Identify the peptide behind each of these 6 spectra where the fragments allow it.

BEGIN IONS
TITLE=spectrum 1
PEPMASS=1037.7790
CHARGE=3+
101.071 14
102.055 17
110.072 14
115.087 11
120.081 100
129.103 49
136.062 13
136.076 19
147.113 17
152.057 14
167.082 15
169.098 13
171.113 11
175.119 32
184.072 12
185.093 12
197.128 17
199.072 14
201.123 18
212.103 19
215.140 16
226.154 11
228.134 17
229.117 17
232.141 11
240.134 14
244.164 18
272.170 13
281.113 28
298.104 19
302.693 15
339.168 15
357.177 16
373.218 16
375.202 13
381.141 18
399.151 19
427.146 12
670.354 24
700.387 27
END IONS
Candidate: no reliable match

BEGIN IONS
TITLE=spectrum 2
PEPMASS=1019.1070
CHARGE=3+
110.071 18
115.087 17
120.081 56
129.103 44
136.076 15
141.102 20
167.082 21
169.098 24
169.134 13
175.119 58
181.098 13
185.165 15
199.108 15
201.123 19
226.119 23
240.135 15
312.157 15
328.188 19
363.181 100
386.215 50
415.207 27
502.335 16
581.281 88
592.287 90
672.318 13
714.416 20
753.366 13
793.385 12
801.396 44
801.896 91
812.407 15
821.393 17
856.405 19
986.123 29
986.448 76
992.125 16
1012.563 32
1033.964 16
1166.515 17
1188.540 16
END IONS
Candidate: GGSGRPS[Phospho]PPNGYSAPYMNGGGRPSPPDGMR isolated at M+2, 0.75; GGSGRPSPPNGY[Phospho]SAPYMN[Deamidated]GGGRPSPPDGMR isolated at M+1, 0.10
Peak assignments, assuming the first: 136.08 (immonium Y), 175.12 (y1), 363.18 (y3), 415.21 (b5), 581.28 (b7-H3PO4), 592.29 (y12(2+)), 672.32 (y6), 856.41 (y8), 1033.96 (y20(2+))

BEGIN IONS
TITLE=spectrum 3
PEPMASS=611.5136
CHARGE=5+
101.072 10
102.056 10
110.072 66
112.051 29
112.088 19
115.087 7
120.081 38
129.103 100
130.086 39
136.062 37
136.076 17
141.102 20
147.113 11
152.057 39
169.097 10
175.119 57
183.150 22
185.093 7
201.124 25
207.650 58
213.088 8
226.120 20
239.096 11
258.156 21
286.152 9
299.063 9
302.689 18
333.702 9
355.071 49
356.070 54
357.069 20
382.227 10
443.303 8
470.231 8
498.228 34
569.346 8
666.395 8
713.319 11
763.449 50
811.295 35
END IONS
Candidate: RTT[Phospho]EQDIPEDKPMPTVNKKPPPLPSR isolated at M+2, 0.80; RT[Phospho]TEQDIPEDKPMPTVNKKPPPLPSR isolated at M+2, 0.10
Too few site-determining ions to place the modification firmly.
Peak assignments, assuming the first: 101.07 (immonium Q), 102.06 (immonium E), 112.09 (immonium R-NH3), 175.12 (y1), 258.16 (b2), 333.70 (y6(2+)), 382.23 (y7(2+)), 470.23 (b4-H3PO4), 569.35 (y5), 666.40 (y6), 713.32 (b6-H3PO4), 763.45 (y7), 811.30 (b6)

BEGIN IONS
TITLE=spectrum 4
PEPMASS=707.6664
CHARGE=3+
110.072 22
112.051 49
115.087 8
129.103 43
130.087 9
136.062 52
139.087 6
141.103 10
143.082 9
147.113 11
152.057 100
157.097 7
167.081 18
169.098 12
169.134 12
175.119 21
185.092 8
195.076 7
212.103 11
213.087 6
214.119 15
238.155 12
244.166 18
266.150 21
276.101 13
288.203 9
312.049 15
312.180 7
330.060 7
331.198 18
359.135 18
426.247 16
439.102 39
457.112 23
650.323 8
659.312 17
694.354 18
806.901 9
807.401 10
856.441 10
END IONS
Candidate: no reliable match

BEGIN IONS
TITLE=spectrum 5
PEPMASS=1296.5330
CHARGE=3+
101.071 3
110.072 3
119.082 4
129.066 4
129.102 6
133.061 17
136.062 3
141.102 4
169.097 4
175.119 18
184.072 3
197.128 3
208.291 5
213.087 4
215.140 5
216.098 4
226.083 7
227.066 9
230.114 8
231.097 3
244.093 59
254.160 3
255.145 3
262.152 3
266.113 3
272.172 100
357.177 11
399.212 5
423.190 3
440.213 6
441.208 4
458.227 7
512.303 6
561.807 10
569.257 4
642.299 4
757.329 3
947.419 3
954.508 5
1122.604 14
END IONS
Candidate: DQLTETNLEQVADDSHPPETETAAS[Phospho]EAADS[Phospho]WDPR isolated at M+2, 0.15; DQLTETNLEQVADDS[Phospho]HPPETETAASEAADS[Phospho]WDPR isolated at M+2, 0.15; DQLTET[Phospho]NLEQVADDSHPPETETAASEAADS[Phospho]WDPR isolated at M+2, 0.10; DQLTETNLEQVADDSHPPETET[Phospho]AASEAADS[Phospho]WDPR isolated at M+2, 0.10
Too few site-determining ions to place the modification firmly.
Peak assignments, assuming the first: 101.07 (immonium Q), 110.07 (immonium H), 175.12 (y1), 197.13 (internal-LT-H2O), 213.09 (internal-DP), 215.14 (internal-LT), 216.10 (a2), 226.08 (b2-H2O), 227.07 (b2-NH3), 231.10 (internal-TE), 244.09 (b2), 254.16 (y2-H2O), 255.15 (y2-NH3), 272.17 (y2), 357.18 (b3), 440.21 (b4-H2O), 458.23 (b4), 569.26 (b5-H2O), 642.30 (y5-H3PO4), 757.33 (y6-H3PO4), 947.42 (b17(2+))

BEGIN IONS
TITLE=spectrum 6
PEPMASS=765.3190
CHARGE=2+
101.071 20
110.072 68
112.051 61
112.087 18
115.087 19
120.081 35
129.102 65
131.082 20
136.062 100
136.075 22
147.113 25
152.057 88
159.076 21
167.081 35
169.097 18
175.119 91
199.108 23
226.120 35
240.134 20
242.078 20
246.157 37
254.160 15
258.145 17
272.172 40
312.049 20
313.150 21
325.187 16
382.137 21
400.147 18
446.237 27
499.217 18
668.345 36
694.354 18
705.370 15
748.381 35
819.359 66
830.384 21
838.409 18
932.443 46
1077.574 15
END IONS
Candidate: SAGS[Phospho]DVLGNSDAEAR isolated at M+1, 0.95; S[Phospho]AGSDVLGNSDAEAR isolated at M+1, 0.05
Too few site-determining ions to place the modification firmly.
Peak assignments, assuming the first: 112.09 (immonium R-NH3), 131.08 (a2), 159.08 (b2), 175.12 (y1), 246.16 (y2), 400.15 (b5-H3PO4), 446.24 (y4), 499.22 (b6-H3PO4), 819.36 (y8), 932.44 (y9)

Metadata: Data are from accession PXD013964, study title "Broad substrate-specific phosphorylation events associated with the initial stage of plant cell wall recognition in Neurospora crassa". organism=Neurospora crassa. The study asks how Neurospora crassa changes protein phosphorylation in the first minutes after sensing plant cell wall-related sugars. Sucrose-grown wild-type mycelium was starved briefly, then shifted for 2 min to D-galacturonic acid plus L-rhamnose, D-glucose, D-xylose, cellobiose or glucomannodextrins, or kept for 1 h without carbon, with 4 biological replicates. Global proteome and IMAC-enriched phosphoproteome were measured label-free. Digestion: trypsin. Spectrometer: Q Exactive.